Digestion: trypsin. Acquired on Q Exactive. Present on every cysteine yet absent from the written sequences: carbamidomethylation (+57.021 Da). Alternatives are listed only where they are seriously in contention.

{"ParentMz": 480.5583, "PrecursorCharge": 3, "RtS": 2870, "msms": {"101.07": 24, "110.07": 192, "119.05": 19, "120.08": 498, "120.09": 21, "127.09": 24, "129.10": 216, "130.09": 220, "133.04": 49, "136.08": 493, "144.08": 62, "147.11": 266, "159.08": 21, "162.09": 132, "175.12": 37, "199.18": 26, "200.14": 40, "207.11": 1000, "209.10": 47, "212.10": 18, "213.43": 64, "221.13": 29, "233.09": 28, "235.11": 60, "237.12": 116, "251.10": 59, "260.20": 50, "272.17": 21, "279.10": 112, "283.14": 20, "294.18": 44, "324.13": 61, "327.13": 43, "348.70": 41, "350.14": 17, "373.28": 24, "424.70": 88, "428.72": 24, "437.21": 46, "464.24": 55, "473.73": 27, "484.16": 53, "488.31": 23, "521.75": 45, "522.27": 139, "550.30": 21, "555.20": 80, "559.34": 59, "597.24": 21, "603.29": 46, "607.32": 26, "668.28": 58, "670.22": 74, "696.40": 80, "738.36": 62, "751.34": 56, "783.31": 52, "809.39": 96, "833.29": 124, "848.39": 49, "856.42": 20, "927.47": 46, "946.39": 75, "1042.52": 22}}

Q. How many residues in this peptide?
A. The peptide has 12 residues.

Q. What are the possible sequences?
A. SFYDACHADIIK
Chance of being right: 99%

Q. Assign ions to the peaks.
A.
110.07 immonium H
120.08 immonium F
129.10 y1-H2O
130.09 y1-NH3
133.04 immonium C(cam)
136.08 immonium Y
147.11 y1
207.11 a2
209.10 int. HA
235.11 b2
251.10 int. YD-CO
260.20 y2
279.10 int. YD
324.13 int. HAD
348.70 y6²⁺
350.14 int. YDA
373.28 y3
428.72 y7²⁺
437.21 int. HADI
464.24 y8²⁺
484.16 int. DACH
488.31 y4
521.75 y9²⁺
559.34 y5
603.29 y10²⁺
696.40 y6
927.47 y8

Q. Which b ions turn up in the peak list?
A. b2.

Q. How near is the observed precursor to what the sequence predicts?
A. Theoretical m/z 480.5590; mass error -1.4 ppm.

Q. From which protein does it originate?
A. Golgi apparatus protein 1 (DPMN_176570, A0A9D4EBJ9), residues 352 to 363 (other genes whose proteins hold it: 1).